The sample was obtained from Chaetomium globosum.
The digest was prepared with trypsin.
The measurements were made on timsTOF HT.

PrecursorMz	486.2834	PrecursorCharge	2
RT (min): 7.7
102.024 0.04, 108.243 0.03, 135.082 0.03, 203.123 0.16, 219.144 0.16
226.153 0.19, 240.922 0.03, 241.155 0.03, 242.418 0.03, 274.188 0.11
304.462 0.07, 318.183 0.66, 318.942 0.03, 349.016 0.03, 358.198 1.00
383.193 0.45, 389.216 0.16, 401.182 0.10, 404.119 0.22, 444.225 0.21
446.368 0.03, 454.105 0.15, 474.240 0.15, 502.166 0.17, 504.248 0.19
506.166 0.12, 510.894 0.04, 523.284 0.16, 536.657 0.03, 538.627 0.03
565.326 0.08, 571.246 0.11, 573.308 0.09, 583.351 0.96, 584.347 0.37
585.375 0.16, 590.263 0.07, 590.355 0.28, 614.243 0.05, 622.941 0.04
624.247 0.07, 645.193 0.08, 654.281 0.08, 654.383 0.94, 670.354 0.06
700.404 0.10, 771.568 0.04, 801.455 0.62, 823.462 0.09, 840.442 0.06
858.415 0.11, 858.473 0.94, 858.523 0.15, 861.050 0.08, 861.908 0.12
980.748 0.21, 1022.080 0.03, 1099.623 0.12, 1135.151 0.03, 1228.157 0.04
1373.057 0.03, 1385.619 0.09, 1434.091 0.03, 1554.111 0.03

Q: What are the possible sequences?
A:
- LGFAPKPEL (confidence 0.98)

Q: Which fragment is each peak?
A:
m/z 358.198: y3
m/z 583.351: y5
m/z 654.383: y6
m/z 801.455: y7
m/z 858.473: y8
m/z 318.183: b3
m/z 389.216: b4

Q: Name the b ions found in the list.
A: b3 and b4.

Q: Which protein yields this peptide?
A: Peptidase A1 domain-containing protein (CHGG_01006, Q2HFJ8), residues 431 to 439.

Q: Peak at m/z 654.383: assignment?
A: m/z 654.383: y6, the last 6 residues (APKPEL), charge 1+.

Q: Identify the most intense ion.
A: The peak at m/z 358.198 is y3: the last 3 residues (PEL), charge 1+.